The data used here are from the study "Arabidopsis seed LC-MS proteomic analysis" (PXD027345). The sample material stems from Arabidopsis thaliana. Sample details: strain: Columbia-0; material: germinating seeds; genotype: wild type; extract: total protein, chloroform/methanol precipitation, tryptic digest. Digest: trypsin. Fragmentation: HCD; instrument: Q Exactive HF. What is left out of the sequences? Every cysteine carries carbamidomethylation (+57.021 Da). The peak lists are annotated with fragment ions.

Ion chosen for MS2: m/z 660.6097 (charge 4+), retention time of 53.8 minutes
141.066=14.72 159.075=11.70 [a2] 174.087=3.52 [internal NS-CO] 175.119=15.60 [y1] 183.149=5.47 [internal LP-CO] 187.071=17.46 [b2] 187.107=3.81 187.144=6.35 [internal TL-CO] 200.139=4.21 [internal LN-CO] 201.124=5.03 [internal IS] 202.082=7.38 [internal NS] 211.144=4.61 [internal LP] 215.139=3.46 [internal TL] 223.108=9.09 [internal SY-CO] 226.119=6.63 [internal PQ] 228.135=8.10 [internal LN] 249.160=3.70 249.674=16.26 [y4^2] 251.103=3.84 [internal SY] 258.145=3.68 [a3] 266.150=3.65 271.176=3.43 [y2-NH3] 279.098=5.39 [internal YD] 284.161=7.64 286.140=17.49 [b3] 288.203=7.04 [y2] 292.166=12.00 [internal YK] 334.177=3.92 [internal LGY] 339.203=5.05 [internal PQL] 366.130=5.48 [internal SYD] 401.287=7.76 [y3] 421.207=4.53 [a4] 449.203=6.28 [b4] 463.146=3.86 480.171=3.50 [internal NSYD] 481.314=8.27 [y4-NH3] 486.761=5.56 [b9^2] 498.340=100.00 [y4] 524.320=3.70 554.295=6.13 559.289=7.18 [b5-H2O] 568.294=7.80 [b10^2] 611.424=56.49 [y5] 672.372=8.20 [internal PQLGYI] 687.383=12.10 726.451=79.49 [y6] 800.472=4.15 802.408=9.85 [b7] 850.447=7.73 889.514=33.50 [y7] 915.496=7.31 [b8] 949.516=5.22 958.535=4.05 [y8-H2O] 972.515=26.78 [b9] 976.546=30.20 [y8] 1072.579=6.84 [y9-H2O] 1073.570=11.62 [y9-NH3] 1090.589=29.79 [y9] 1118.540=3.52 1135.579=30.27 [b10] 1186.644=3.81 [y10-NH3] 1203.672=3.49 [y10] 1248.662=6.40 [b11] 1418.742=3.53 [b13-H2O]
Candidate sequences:
- ADVYKPQLGYISTLNSYDLPILR - 0.99
Calculated monoisotopic mass: 2638.4007 Da
Precursor error: +3.4 ppm
Share of listed intensity explained: 90%
Stretches of unproven order: A1-D2, K5-Q7, S12-T13